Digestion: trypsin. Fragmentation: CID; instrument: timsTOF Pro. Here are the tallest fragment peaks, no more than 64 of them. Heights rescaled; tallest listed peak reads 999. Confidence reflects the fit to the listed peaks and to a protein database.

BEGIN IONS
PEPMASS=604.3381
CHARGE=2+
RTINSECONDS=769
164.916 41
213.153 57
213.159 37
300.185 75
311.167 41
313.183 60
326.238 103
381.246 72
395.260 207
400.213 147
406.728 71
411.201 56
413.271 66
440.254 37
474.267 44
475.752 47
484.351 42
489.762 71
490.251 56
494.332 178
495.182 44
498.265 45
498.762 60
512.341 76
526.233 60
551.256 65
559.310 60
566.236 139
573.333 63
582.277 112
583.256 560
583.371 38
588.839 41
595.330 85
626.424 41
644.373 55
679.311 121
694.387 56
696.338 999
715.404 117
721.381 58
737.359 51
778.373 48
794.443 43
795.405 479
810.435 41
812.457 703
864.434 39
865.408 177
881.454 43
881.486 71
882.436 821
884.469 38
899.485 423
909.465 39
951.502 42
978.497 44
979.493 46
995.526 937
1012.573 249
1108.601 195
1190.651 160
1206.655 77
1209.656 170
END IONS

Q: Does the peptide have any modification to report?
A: The answer is no.

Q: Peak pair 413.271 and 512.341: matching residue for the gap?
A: The gap comes to 99.070. The residue that fits is valine (V), residue mass 99.068.

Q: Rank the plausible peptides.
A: VLLSVLGNHQGA
How sure: 0.99
Next best: none close

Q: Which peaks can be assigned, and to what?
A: 526.233 y5 | 583.256 y6 | 696.338 y7 | 795.405 y8 | 882.436 y9 | 995.526 y10 | 498.265 y10 2+ | 1108.601 y11 | 213.159 b2 | 326.238 b3 | 413.271 b4 | 512.341 b5 | 566.236 y6-NH3 | 679.311 y7-NH3 | 778.373 y8-NH3 | 864.434 y9-H2O | 865.408 y9-NH3 | 978.497 y10-NH3 | 395.260 b4-H2O | 494.332 b5-H2O | 595.330 prec-H2O 2+ | 979.493 y10-NH3 iso1

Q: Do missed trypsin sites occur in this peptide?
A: Count: 0.

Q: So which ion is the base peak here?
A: For m/z 696.338, the assignment is y7: the last 7 residues (LGNHQGA), charge 1+.